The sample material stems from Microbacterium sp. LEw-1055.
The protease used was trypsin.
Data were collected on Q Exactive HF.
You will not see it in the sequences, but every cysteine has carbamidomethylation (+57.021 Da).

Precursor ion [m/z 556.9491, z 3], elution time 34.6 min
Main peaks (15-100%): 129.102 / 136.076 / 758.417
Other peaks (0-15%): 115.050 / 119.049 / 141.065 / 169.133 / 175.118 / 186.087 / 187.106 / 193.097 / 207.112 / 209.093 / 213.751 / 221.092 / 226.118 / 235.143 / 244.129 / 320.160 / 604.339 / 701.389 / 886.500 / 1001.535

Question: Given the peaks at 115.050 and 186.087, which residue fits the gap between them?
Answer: Delta = 71.037; match: alanine (A) (residue mass 71.037).

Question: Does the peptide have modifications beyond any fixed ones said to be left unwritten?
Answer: No modification to report.

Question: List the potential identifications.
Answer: GGAYGYVDKGPTGATVR
How sure: 99%
Competing matches: none found

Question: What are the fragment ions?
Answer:
136.076 → immonium Y
758.417 → y8+
193.097 → internal YG-CO
221.092 → internal YG
244.129 → internal DK
701.389 → y7+
186.087 → b3+
175.118 → y1+
886.500 → y9+
1001.535 → y10+
115.050 → b2+
320.160 → internal GYV
604.339 → y6+